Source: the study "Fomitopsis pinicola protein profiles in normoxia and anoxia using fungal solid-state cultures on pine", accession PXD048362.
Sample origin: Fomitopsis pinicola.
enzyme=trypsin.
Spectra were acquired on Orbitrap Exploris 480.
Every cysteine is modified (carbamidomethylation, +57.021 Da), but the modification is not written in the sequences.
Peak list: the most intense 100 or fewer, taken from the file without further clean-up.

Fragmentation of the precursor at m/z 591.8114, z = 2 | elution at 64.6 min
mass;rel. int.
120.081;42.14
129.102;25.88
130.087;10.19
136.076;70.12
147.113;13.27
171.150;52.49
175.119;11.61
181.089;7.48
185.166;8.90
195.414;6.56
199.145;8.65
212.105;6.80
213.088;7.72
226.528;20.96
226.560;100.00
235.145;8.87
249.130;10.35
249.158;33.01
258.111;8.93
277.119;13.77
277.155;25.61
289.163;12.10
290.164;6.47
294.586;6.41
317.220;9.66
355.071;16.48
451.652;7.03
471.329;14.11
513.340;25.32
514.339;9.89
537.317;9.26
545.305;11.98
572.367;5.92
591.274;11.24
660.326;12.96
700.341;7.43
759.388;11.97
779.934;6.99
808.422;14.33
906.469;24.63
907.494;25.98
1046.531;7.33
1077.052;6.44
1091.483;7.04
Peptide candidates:
1) YLFVDVPSSR [99%]
Formula: C55H83N13O16; Theoretical neutral mass: 1181.6081 Da; Intensity explained: 30%; Bond coverage: 4 of 9; Protein match: Mitochondrial import inner membrane translocase subunit Tim21 (FOMPIDRAFT_1125111, S8E2T6); Position in protein: 336-345; Residues whose order the peaks leave open: Y1-L2, F3-V4, V6-S9
Fragment annotation: 175.119 y1; 545.305 y5; 660.326 y6; 906.469 y8; 277.155 b2; 249.158 a2; 120.081 immonium F; 136.076 immonium Y